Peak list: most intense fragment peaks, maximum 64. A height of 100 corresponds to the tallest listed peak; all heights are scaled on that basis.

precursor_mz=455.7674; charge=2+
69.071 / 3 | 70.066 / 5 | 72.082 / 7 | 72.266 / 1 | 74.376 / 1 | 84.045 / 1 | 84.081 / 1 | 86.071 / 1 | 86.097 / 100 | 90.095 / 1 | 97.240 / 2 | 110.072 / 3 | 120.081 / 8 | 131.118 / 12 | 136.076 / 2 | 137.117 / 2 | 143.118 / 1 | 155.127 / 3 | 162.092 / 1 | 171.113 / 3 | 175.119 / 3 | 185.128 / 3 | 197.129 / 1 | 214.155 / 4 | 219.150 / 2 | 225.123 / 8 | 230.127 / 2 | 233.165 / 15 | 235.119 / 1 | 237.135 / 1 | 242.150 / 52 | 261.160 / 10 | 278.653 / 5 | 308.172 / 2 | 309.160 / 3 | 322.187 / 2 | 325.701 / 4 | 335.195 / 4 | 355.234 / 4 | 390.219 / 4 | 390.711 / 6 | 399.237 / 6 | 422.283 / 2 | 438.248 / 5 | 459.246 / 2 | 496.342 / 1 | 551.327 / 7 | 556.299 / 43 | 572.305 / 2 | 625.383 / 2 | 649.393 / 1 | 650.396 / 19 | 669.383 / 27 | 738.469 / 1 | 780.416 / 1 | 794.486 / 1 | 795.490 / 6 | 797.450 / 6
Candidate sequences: {"IQLPHFR": "99%"}
Mods: none
Calculated mass: 909.5185 Da
Matched intensity: 66%
Backbone bonds with an ion: 5 of 6
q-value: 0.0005
From protein: LD05247p (Dmel\CG8839, Q7K2E1)
Residues: 347-353
Organism: Drosophila melanogaster
Observed mass: 909.520 Da
Residues whose order the peaks leave open: I1-Q2
Peak labels: y1 = 175.119, y2 = 322.187, y3 = 459.246, y4 = 556.299, y4²⁺ = 278.653, y5 = 669.383, y5²⁺ = 335.195, b2 = 242.150, b3 = 355.234, y6-NH3 = 780.416, y6-NH3²⁺ = 390.711, b2-NH3 = 225.123, a2 = 214.155, internal PH = 235.119, imm. P = 70.066, imm. Q-NH3 = 84.045, imm. L/I = 86.097, imm. H = 110.072, imm. F = 120.081

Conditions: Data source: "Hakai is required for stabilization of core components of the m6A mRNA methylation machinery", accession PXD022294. The sample originates from Drosophila melanogaster. The study asks how the E3 ubiquitin ligase Hakai contributes to the m6A mRNA methyltransferase complex in Drosophila S2R+ cells. Proteome analyses compared Hakai-depleted cells with lacZ dsRNA control cells using SILAC forward and reverse label swaps, and label-free proteomes were acquired for control knockdowns. Recorded for this sample: strain: S2R+; material: cells; silac mix: Hakai knockdown (heavy) vs lacZ control knockdown (light), forward. Enzyme: trypsin. The spectra come from Q Exactive Plus, and fragmentation was by HCD.